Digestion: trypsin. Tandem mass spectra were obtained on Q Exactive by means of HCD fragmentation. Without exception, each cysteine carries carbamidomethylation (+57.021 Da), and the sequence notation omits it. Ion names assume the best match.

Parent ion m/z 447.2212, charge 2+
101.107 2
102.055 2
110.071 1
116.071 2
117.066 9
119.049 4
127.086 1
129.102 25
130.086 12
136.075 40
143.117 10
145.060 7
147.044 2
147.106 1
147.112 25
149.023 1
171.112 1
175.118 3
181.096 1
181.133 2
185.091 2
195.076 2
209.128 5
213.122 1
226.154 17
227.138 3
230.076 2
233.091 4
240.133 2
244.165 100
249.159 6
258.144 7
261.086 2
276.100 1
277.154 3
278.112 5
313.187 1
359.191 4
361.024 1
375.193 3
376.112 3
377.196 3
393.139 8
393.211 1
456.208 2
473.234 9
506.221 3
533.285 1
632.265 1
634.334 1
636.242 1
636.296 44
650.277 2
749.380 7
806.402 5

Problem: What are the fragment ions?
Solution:
y1 147.112
y2 244.165
y3 359.191
y4 473.234
y5 636.296
y6 749.380
y6(2+) 375.193
y7 806.402
b2 145.060
b3 258.144
b6 650.277
y1-18 129.102
y1-17 130.086
y2-18 226.154
y2-17 227.138
y4-17 456.208
b3-18 240.133
b6-18 632.265
a2 117.066
internal-GI-28 143.117
internal-GI 171.112
internal-ND 230.076
internal-IY-28 249.159
internal-IY 277.154
internal-YN 278.112
internal-YND 393.139
internal-IYND 506.221
immonium K 101.107
immonium Y 136.075

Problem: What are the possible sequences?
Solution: SGIYNDPK (confidence 99%)

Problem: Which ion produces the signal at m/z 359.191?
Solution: The peak at m/z 359.191 is y3: the last 3 residues (DPK), charge 1+.

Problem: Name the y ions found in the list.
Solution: y1, y2, y3, y4, y5, y6 and y7.

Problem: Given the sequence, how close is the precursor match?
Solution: theoretical_mz=447.2218; error=-1.3 ppm.